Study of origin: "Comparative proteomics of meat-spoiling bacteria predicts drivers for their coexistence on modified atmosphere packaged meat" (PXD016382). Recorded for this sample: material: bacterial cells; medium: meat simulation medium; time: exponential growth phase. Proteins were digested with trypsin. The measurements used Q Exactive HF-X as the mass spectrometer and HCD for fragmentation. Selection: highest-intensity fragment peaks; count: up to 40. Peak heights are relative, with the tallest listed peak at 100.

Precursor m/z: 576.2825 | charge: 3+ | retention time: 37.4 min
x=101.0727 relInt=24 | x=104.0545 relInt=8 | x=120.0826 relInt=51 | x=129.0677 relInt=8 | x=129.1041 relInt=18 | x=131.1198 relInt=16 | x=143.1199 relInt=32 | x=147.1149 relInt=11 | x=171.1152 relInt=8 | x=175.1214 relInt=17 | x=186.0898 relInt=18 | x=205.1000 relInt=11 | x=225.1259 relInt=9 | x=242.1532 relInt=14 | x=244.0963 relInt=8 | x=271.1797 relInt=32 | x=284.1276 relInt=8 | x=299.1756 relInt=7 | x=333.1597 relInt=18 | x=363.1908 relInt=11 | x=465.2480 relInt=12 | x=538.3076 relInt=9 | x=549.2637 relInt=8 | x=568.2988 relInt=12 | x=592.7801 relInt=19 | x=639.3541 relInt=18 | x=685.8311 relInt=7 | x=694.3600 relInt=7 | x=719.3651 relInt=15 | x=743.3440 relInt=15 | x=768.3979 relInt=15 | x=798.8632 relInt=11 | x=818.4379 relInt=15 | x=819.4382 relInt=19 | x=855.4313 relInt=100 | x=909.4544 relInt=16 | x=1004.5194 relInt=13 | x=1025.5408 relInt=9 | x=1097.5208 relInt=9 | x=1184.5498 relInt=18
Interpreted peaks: 175.1214 (y1) | 694.3600 (y5) | 909.4544 (y7) | 1097.5208 (y9) | 549.2637 (y9^2+) | 1184.5498 (y10) | 592.7801 (y10^2+) | 685.8311 (y12^2+) | 743.3440 (y13^2+) | 242.1532 (b2) | 798.8632 (y14-NH3^2+) | 225.1259 (b2-NH3) | 101.0727 (imm. Q) | 104.0545 (imm. M) | 120.0826 (imm. F)
Top candidate: IQDSVSGMSQDEFKR (very high)
PTMs: none
Chemical formula: C71H115N21O27S
Calculated monoisotopic mass: 1725.7992 Da
Mass error: +15.3 ppm
Share of listed intensity explained: 35%
Backbone bonds with an ion: 7 of 14
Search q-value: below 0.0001
Protein's organism: Carnobacterium divergens
Neutral mass: 1725.826 Da
Residues the ladder does not order: I1-Q2, S4-V5, G7-M8, S9-Q10, D11-K14
Looks chimeric with: FGQVENITDK/2 at m/z 575.80, with 147.1149 (y1) | 205.1000 (b2) | 333.1597 (b3) | 363.1908 (y3) | 719.3651 (y6) | 818.4379 (y7)